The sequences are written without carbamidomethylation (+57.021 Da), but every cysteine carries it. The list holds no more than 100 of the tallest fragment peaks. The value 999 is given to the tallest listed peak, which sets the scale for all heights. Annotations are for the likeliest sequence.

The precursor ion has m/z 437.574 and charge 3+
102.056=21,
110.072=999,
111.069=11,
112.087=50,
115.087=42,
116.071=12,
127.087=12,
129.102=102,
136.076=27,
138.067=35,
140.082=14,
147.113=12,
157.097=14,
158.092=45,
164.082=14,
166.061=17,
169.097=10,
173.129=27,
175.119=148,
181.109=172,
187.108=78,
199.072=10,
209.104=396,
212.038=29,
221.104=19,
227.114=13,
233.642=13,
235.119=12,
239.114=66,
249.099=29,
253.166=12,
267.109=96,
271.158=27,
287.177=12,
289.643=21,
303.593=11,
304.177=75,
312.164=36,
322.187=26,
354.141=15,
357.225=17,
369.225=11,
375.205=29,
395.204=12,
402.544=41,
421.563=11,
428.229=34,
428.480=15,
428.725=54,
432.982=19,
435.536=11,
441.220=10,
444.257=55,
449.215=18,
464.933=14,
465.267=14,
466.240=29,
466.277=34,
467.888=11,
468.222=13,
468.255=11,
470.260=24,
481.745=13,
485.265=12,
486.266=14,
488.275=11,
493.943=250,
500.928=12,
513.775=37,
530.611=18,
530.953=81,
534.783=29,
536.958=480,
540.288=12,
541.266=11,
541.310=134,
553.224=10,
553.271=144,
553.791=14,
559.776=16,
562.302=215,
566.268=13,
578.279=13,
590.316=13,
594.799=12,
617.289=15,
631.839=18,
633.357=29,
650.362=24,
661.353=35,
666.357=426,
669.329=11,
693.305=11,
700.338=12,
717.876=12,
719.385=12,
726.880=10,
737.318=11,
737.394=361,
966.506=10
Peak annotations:
ion	m/z
y1	175.12
y3	369.23
y4	466.28
y4++	233.64
y6	650.36
b6	590.32
b7	661.35
y1-NH3	158.09
a7	633.36
imm H	110.07
imm R-NH3	112.09
Peptide: RHGAPAAPSPPPR
Confidence in the match: 0.90
Other contenders: none close
Chemical formula: C57H91N21O15; Explained intensity: 24%; Source protein: TBC1 domain family member 10B (Tbc1d10b, Q8BHL3); Location: 14-26; Species: Mus musculus; Precursor neutral mass: 1309.700 Da; Order not fixed by the main ion series: R1-A6, P8-S9
Likely also present: HALSAGYR, 2+, precursor 437.73. Ions: b2 209.10, b3 322.19, y3 395.20, y4 466.24, y5 553.27, y6 666.36, b7 700.34, y7 737.39

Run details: Sample species: Mus musculus. Enzymatic digestion was performed using trypsin. MS instrument: Q Exactive HF | fragmentation: HCD.